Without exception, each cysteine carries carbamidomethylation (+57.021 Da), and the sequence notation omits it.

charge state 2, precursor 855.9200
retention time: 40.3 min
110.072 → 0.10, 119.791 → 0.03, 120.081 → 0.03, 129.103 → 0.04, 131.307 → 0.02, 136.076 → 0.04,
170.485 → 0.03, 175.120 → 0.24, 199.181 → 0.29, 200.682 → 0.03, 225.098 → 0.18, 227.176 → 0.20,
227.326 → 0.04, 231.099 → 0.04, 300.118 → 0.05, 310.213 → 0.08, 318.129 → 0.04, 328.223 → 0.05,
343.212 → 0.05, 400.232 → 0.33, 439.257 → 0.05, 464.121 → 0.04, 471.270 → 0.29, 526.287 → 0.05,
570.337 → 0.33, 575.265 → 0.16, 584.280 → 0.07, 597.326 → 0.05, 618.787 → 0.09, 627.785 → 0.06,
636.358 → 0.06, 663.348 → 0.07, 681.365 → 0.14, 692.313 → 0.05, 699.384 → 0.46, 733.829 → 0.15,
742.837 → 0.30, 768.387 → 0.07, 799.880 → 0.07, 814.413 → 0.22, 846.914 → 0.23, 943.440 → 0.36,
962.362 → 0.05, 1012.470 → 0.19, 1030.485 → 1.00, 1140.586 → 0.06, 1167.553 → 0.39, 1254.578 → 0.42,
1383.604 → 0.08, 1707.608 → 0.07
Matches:
1. LLTESHSEDEVAGPAR [confident]
Mods: none | Formula: C71H115N21O28
Peak identities:
110.072 → 0.10 (Imm-H), 119.791 → 0.03 (?), 120.081 → 0.03 (?), 129.103 → 0.04 (?), 131.307 → 0.02 (?), 136.076 → 0.04 (?),
170.485 → 0.03 (?), 175.120 → 0.24 (y_1), 199.181 → 0.29 (a_2), 200.682 → 0.03 (?), 225.098 → 0.18 (int SH), 227.176 → 0.20 (b_2),
227.326 → 0.04 (?), 231.099 → 0.04 (int TE), 300.118 → 0.05 (int TES-H2O), 310.213 → 0.08 (b_3-H2O), 318.129 → 0.04 (int TES), 328.223 → 0.05 (b_3),
343.212 → 0.05 (y_3), 400.232 → 0.33 (y_4), 439.257 → 0.05 (b_4-H2O), 464.121 → 0.04 (?), 471.270 → 0.29 (y_5), 526.287 → 0.05 (b_5-H2O),
570.337 → 0.33 (y_6), 575.265 → 0.16 (y_11-H2O^2), 584.280 → 0.07 (y_11^2), 597.326 → 0.05 (?), 618.787 → 0.09 (y_12-H2O^2), 627.785 → 0.06 (y_12^2),
636.358 → 0.06 (?), 663.348 → 0.07 (b_6-H2O), 681.365 → 0.14 (b_6), 692.313 → 0.05 (y_13^2), 699.384 → 0.46 (y_7), 733.829 → 0.15 (y_14-H2O^2),
742.837 → 0.30 (y_14^2), 768.387 → 0.07 (b_7), 799.880 → 0.07 (?), 814.413 → 0.22 (y_8), 846.914 → 0.23 (precursor-H2O^2), 943.440 → 0.36 (y_9),
962.362 → 0.05 (?), 1012.470 → 0.19 (b_9), 1030.485 → 1.00 (y_10), 1140.586 → 0.06 (?), 1167.553 → 0.39 (y_11), 1254.578 → 0.42 (y_12),
1383.604 → 0.08 (y_13), 1707.608 → 0.07 (?)

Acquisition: The origin of the sample is Homo sapiens. Fragmentation by HCD.